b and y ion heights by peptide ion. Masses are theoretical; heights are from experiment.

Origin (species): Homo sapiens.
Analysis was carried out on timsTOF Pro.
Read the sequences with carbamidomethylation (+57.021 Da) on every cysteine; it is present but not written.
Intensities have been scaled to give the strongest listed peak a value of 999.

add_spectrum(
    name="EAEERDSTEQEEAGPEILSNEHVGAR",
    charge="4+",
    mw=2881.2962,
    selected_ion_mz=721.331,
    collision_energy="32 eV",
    ions=[(539.305, 307, "y5+"), (661.347, 446, "y12++"), (668.347, 287, "y6+"), (725.376, 999, "y14++"), (782.390, 353, "y7+"), (817.332, 174, "b7+"), (982.506, 205, "y9+"), (1175.481, 230, "b10+")]
)

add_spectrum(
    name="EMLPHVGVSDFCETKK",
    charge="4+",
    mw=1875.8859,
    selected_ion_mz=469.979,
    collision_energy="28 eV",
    ions=[(275.208, 275, "y2+"), (333.168, 281, "y5++"), (376.255, 288, "y3+"), (406.702, 384, "y6++"), (464.216, 384, "y7++"), (505.298, 31, "y4+"), (507.732, 302, "y8++"), (585.777, 96, "y10++"), (608.286, 161, "b5+"), (635.311, 258, "y11++"), (665.329, 999, "y5+"), (703.840, 402, "y12++"), (707.354, 165, "b6+"), (812.397, 34, "y6+"), (927.424, 89, "y7+"), (1014.456, 206, "y8+")]
)

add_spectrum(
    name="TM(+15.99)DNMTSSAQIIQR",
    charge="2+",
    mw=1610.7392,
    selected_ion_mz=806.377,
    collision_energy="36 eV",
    ions=[(303.178, 615, "y2+"), (364.117, 389, "b3+"), (416.262, 999, "y3+"), (478.160, 273, "b4+"), (529.346, 452, "y4+"), (609.201, 252, "b5+"), (657.404, 400, "y5+"), (710.248, 63, "b6+"), (728.441, 405, "y6+"), (815.473, 100, "y7+"), (902.505, 142, "y8+"), (1003.553, 494, "y9+"), (1363.663, 315, "y12+")]
)

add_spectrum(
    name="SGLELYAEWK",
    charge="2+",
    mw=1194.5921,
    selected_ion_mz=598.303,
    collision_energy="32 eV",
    ions=[(258.145, 240, "b3+"), (333.192, 176, "y2+"), (387.187, 619, "b4+"), (462.235, 170, "y3+"), (500.271, 128, "b5+"), (533.272, 426, "y4+"), (663.335, 201, "b6+"), (696.335, 999, "y5+"), (734.372, 97, "b7+"), (809.419, 774, "y6+"), (863.415, 121, "b8+"), (938.462, 494, "y7+"), (1049.494, 143, "b9+"), (1051.546, 161, "y8+"), (1108.567, 119, "y9+")]
)

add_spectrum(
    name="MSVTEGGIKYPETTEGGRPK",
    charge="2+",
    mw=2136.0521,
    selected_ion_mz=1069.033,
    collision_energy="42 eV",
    ions=[(457.288, 874, "y4+"), (744.400, 546, "y7+"), (775.365, 859, "b8+"), (845.448, 999, "y8+"), (903.460, 140, "b9+"), (974.490, 593, "y9+"), (1066.524, 812, "b10+"), (1071.543, 156, "y10+"), (1234.606, 734, "y11+")]
)

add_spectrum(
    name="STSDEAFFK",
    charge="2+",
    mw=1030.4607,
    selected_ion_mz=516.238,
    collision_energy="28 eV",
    ions=[(294.181, 817, "y2+"), (391.146, 230, "b4+"), (441.250, 999, "y3+"), (641.329, 793, "y5+"), (756.356, 682, "y6+"), (843.388, 389, "y7+"), (944.436, 571, "y8+")]
)

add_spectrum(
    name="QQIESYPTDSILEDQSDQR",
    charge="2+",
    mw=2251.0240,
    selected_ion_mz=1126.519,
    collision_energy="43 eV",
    ions=[(303.178, 622, "y2+"), (370.208, 394, "b3+"), (418.204, 675, "y3+"), (499.251, 876, "b4+"), (505.237, 999, "y4+"), (586.283, 412, "b5+"), (633.295, 657, "y5+"), (748.322, 526, "y6+"), (749.346, 938, "b6+"), (846.399, 464, "b7+"), (877.365, 526, "y7+"), (990.449, 561, "y8+"), (1103.533, 517, "y9+"), (1503.692, 500, "y13+")]
)

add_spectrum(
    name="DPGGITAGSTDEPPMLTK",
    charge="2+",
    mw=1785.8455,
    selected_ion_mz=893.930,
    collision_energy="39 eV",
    ions=[(327.130, 623, "b4+"), (440.214, 999, "b5+"), (541.262, 835, "b6+"), (669.320, 623, "b8+"), (1101.469, 740, "b12+"), (1175.561, 270, "y11+")]
)